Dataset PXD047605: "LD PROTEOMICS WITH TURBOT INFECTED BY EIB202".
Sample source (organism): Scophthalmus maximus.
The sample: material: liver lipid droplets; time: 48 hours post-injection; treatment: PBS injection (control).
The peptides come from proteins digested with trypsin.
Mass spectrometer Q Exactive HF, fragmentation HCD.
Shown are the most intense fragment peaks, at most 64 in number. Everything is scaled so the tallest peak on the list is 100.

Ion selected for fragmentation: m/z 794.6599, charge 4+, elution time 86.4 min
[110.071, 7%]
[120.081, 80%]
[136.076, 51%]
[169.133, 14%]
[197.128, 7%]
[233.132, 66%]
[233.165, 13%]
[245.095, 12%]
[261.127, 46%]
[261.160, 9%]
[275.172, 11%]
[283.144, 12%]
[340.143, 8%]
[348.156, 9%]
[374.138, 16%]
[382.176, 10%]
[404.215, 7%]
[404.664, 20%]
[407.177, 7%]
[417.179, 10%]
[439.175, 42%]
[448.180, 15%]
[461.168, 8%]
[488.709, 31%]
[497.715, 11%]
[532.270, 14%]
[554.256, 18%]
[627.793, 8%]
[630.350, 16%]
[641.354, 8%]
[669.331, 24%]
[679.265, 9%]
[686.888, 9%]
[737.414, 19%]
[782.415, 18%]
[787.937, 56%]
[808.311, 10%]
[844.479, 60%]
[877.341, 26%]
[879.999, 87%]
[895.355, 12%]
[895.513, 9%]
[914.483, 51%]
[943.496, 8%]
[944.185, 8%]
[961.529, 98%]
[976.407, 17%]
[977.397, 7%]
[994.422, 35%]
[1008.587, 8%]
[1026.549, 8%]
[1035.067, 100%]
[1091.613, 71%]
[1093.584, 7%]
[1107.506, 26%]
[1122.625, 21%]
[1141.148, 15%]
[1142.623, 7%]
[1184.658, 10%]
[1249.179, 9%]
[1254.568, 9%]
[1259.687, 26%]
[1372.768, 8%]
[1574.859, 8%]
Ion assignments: 110.071 (Imm-H), 120.081 (Imm-F), 136.076 (Imm-Y), 197.128 (b2-CH4SO), 233.132 (a2), 233.165 (int. LF-CO), 245.095 (int. PM[Oxidation]), 261.127 (b2), 261.160 (int. LF), 275.172 (y3), 348.156 (b3), 374.138 (int. PM[Oxidation]E), 382.176 (int. FYA), 404.215 (y4), 417.179 (b4-H2O), 461.168 (int. SPM[Oxidation]E), 532.270 (y5), 630.350 (y11^2), 641.354 (y17^3), 669.331 (y6), 686.888 (y12^2), 737.414 (y13^2), 782.415 (y7), 787.937 (y14^2), 844.479 (y15^2), 877.341 (b8-H2O), 879.999 (y16^2), 895.355 (b8), 914.483 (y24^3), 943.496 (y25^3), 961.529 (y17^2), 976.407 (b9-H2O), 994.422 (b9), 1008.587 (y9), 1026.549 (y18-NH3^2), 1035.067 (y18^2), 1091.613 (y19^2), 1107.506 (b10), 1122.625 (y10), 1141.148 (y20^2), 1184.658 (y21^2), 1249.179 (y22^2), 1254.568 (b11), 1259.687 (y11), 1372.768 (y12), 1574.859 (y14)
Rank 1: M[Oxidation]LSSPM[Oxidation]ESVLFYAITTLHNLLLHQEGAK
Probability correct: 0.99
Modifications: oxidation on M1 and oxidation on M6; Calculated monoisotopic mass: 3174.6093 Da; Error: +0.4 ppm; Matched intensity: 84%; Bonds covered: 22 of 27; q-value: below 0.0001; Observed mass: 3174.610 Da; Residues the ladder does not order: M1-L2, P5-M6, G26-K28